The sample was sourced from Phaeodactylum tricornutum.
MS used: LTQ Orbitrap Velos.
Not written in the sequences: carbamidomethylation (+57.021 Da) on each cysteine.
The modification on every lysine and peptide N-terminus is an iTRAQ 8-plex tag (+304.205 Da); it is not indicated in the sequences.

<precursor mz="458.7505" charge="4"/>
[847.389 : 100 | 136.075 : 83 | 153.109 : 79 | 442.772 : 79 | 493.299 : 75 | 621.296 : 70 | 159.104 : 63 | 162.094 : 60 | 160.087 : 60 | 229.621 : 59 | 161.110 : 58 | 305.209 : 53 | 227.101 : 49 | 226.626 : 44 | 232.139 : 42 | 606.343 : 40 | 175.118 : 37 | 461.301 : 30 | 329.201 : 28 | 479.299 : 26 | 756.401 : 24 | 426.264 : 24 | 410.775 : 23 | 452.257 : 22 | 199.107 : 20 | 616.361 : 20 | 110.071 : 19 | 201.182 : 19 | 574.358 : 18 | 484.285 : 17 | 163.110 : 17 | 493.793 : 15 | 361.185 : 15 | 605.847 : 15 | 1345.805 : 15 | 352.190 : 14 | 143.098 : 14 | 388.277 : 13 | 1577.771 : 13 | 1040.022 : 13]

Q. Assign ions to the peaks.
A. y1 (175.118) | y2 (232.139) | y3 (361.185) | y4++ (229.621) | y5 (621.296) | y7 (847.389) | b1 (452.257) | b2++ (442.772) | b3++ (493.299) | b5++ (606.343) | b3-H2O++ (484.285) | TP internal (199.107) | PE internal (227.101) | Y immonium (136.075) | intact tag (305.209) | b3++ isotope (493.793)

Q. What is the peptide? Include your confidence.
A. M(ox)KTPEYPEGR - near certain

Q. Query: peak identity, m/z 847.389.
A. The peak at m/z 847.389 is the ion y7, which here means the last 7 residues (PEYPEGR), charge 1+.

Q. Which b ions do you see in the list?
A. b1, b2, b3 and b5.